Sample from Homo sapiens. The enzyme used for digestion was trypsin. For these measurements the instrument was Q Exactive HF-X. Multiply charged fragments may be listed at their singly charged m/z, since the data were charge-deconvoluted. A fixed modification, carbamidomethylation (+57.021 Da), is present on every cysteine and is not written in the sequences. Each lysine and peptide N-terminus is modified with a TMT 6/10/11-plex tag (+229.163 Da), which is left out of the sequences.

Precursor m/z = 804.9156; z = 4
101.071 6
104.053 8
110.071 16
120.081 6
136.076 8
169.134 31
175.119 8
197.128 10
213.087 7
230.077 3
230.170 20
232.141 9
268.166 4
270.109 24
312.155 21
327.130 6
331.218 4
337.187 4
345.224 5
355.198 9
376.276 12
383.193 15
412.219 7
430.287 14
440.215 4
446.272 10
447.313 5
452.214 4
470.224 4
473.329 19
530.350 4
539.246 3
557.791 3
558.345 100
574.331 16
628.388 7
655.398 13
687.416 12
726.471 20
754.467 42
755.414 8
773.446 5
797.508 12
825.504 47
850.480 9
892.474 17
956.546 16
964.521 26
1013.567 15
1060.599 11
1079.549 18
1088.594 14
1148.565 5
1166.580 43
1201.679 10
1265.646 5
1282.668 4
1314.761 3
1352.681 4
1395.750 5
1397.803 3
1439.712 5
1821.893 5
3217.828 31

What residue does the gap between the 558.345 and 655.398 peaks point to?
Peak-to-peak difference 97.053; matches proline (P), residue mass 97.053.

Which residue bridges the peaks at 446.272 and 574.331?
Gap: 128.059 | Match: glutamine (Q) | Residue mass: 128.059

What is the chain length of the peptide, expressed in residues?
The peptide has 29 residues.

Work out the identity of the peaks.
* 175.119 = y1 +R
* 232.141 = y2 +G
* 345.224 = y3 +L
* 446.272 = y4 +T
* 574.331 = y5 +Q
* 687.416 = y6 +I
* 850.480 = y7 +Y
* 964.521 = y8 +N
* 1079.549 = y9 +N(deam)
* 1166.580 = y10 +S
* 1265.646 = y11 +V
* 1352.681 = y12 +S
* 1439.712 = y13 +S
* 1821.893 = y17
* 331.218 = b1 +T
* 430.287 = b2 +V
* 558.345 = b3 +Q
* 655.398 = b4 +P
* 754.467 = b5 +V
* 825.504 = b6 +A
* 956.546 = b7 +M
* 1013.567 = b8 +G
* 1282.668 = b11 +PDG
* 1395.750 = b12 +L
* 1148.565 = y10-H2O
* 530.350 = a3
* 726.471 = a5
* 797.508 = a6
* 169.134 = internal-PV-CO
* 197.128 = internal-PV
* 213.087 = internal-PD
* 230.077 = internal-N(deam)N
* 268.166 = internal-PVA
* 270.109 = internal-GPD
* 312.155 = internal-PVD
* 327.130 = internal-GPDG
* 383.193 = internal-PDGL
* 470.224 = internal-PVDAS
* 101.071 = imm Q
* 104.053 = imm M
* 136.076 = imm Y
* 230.170 = cleaved tag

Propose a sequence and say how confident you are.
TVQPVAMGPDGLPVDASSVSN(deam)NYIQTLGR
ID confidence: 0.98